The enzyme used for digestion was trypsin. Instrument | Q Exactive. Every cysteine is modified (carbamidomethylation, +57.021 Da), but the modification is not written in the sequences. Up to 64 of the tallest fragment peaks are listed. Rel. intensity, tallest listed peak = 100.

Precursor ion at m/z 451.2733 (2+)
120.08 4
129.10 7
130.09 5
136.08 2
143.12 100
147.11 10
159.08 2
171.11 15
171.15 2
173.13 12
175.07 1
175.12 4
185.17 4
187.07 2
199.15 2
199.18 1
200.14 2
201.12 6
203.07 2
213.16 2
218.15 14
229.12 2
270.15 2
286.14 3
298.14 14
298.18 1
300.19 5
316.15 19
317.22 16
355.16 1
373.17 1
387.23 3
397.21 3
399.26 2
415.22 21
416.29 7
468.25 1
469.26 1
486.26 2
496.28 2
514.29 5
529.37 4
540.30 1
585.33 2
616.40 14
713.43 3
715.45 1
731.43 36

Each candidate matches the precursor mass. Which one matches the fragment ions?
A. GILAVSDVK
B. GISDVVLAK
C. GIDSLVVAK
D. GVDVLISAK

C, GIDSLVVAK.

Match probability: 0.99
Peak identities: 143.12 [a2] | 731.43 [y7] | 415.22 [int DSLV] | 316.15 [int IDS] | 317.22 [y3] | 171.11 [b2] | 616.40 [y6] | 218.15 [y2] | 298.14 [int IDS-H2O] | 147.11 [y1] | 129.10 [y1-H2O] | 416.29 [y4] | 201.12 [y2-NH3] | 130.09 [y1-NH3] | 300.19 [y3-NH3] | 529.37 [y5] | 185.17 [int LV-CO] | 713.43 [y7-H2O] | 286.14 [b3] | 203.07 [int DS] | 213.16 [int LV] | 486.26 [b5] | 200.14 [y2-H2O] | 171.15 [int VV-CO] | 399.26 [y4-NH3] | 585.33 [b6] | 199.15 [int VV] | 229.12 [int ID] | 373.17 [b4] | 175.07 [int DS-CO] | 468.25 [b5-H2O] | 355.16 [b4-H2O]